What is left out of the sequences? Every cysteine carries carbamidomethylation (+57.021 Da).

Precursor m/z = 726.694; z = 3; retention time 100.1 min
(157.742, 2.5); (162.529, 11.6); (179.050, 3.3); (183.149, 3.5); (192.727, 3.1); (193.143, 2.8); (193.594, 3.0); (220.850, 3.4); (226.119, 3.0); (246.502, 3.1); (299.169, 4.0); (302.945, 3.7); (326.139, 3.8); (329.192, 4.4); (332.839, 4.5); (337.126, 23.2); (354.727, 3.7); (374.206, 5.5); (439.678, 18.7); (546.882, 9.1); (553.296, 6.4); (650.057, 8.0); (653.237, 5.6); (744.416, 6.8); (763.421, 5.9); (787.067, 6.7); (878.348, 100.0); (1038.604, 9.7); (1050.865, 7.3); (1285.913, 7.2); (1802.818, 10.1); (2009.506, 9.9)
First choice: FKPGDAVIPLYVPQCGECK
Reliability: 60%
Alternative assignments: none in contention
Peak identities:
  226.119 internal PQ
  374.206 internal PLY
  439.678 y_7 2+
  553.296 internal PGDAVI
  653.237 y_5
  763.421 b_14 2+
  878.348 y_7
  1038.604 b_10

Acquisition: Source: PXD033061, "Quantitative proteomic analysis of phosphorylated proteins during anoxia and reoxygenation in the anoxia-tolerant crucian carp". Sampled organism(s): Carassius carassius. The sample: material: brain; extract: phosphopeptides (TiO2 enrichment). The enzyme used for digestion was trypsin. The mass spectrometer was Q Exactive.